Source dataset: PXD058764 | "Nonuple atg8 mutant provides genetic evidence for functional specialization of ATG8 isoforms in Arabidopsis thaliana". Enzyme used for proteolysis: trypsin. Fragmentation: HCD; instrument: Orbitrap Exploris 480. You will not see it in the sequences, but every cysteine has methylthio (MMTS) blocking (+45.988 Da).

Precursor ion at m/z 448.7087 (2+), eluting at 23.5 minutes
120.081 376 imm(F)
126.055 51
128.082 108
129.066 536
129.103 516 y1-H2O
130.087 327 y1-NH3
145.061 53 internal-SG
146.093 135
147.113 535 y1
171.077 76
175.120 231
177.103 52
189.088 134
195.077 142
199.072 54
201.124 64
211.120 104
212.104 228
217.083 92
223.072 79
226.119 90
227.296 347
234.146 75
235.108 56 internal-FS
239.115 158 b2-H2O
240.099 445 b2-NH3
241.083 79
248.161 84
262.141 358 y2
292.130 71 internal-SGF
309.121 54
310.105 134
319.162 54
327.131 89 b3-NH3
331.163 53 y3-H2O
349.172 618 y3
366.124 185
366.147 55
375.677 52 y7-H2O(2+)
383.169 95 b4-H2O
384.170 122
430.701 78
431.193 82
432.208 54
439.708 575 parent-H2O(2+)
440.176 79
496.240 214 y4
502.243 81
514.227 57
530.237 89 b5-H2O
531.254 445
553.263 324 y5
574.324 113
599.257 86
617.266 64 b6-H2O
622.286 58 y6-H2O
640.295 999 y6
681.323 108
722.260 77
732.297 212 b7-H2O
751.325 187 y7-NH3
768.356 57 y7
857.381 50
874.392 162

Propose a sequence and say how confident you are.
QQSGFSDK, 99%

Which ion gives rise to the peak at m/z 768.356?
The peak at m/z 768.356 is assigned to y7, which represents the last 7 residues (QSGFSDK), charge 1+.

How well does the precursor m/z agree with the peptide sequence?
With a calculated m/z of 448.7091, the error comes to -0.8 ppm.

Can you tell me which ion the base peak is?
For m/z 640.295, the assignment is y6: the last 6 residues (SGFSDK), charge 1+.